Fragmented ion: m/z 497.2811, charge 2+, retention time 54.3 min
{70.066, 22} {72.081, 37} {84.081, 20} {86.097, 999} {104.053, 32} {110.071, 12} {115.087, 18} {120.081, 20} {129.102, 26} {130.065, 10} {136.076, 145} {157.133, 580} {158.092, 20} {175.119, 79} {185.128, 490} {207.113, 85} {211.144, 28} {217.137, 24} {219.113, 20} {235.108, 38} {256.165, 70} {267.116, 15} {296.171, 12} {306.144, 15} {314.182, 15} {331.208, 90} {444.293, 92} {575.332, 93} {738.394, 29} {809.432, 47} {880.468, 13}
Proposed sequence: LAAYMIGVR, confident
Formula: C45H76N12O11S | Precursor mass error: -0.1 ppm | Share of listed intensity explained: 93% | Stretches of unproven order: G7-V8
What each peak is:
86.097 imm L/I
157.133 a_2
185.128 b_2
136.076 imm Y
575.332 y_5
444.293 y_4
331.208 y_3
207.113 int AY-CO
175.119 y_1
256.165 b_3
809.432 y_7
235.108 int AY
72.081 imm V
104.053 imm M
738.394 y_6
158.092 y_1-NH3
306.144 int AAY
314.182 y_3-NH3
880.468 y_8

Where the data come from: Material from Priestia megaterium NBRC 15308 = ATCC 14581 was analysed. Recorded for this sample: strain: NBRC 15308 (ATCC 14581). For digestion, trypsin was used. The instrument used was Q Exactive.